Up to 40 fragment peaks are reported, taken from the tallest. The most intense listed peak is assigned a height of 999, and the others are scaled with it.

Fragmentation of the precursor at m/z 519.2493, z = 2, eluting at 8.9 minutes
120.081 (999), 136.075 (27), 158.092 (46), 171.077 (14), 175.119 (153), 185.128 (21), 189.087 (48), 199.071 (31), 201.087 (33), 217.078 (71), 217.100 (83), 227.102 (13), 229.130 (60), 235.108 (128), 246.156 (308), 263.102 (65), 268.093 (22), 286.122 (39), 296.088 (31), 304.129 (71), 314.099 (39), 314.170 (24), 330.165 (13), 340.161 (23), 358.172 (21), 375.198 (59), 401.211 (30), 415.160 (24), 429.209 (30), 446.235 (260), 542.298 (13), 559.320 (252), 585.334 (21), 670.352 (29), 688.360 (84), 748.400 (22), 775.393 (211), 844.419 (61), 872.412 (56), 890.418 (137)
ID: FS[Formyl]SEIAEAR (leaning) / [Formyl]-FSSEIAEAR (doubtful)
Localization is not certain.
Precursor neutral mass: 1036.484 Da
Fragment ions (best match): 175.119 is y1, 246.156 is y2, 375.198 is y3, 446.235 is y4, 559.320 is y5, 688.360 is y6, 775.393 is y7, 890.418 is y8, 263.102 is b2, 158.092 is y1-NH3, 229.130 is y2-NH3, 358.172 is y3-NH3, 429.209 is y4-NH3, 542.298 is y5-NH3, 670.352 is y6-H2O, 872.412 is y8-H2O, 235.108 is a2, 185.128 is int. IA, 201.087 is int. AE, 314.170 is int. EIA, 330.165 is int. SEI, 120.081 is imm. F

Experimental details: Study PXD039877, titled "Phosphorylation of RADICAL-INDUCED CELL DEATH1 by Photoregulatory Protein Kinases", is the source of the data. The biological source of the sample is Arabidopsis thaliana. In vitro kinase assay with GST-RCD1 and GST-PPKs; SDS-PAGE, in-gel trypsin digestion, TiO2 phosphopeptide enrichment. Protease for the digest: trypsin. Fragment spectra were generated by HCD and measured on Q Exactive HF.